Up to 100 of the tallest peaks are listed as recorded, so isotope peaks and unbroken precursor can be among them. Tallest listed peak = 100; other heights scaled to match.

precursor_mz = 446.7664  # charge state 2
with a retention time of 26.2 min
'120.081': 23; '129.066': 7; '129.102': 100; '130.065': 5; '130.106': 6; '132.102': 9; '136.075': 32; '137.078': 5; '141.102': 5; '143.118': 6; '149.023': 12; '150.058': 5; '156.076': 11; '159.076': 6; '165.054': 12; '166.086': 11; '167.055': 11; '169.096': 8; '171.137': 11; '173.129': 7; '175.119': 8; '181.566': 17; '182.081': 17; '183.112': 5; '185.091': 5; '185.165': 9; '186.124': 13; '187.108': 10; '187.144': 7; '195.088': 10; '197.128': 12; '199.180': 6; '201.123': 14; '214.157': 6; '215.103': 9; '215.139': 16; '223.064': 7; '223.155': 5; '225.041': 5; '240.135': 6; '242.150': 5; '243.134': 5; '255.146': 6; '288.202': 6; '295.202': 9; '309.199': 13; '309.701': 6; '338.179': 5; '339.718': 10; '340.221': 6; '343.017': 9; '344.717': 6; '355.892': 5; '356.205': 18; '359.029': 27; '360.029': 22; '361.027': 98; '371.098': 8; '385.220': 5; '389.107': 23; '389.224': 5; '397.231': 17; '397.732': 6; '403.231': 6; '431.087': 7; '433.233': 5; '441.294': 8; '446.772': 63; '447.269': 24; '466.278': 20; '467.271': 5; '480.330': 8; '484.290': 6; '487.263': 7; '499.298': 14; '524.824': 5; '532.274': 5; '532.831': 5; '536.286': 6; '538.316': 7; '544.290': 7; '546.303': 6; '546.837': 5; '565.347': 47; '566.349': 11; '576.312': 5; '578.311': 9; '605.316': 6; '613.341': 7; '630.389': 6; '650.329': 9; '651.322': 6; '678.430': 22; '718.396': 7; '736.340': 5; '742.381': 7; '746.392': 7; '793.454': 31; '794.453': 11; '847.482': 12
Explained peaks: 136.075 imm(Y), 137.078 imm(Y) iso1, 182.081 y1, 187.108 a2, 215.103 b2, 338.179 y2, 339.718 y5++, 340.221 y5++ iso1, 397.231 y6++, 397.732 y6++ iso1, 466.278 y3, 565.347 y4, 566.349 y4 iso1, 678.430 y5, 793.454 y6, 794.453 y6 iso1
Rank 1: VDIVKRY - 90%; else VDLVKRY - 5%
PTMs: none; Chemical formula: C41H69N11O11; Calculated monoisotopic mass: 891.5178 Da; Mass error: +0.5 ppm; Intensity explained: 21%; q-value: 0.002; Termini: one end was not made by the enzyme; Residues the ladder does not order: none

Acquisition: The sample was taken from Homo sapiens. Digestion enzyme: chymotrypsin. Recorded with HCD fragmentation (instrument: Orbitrap Eclipse).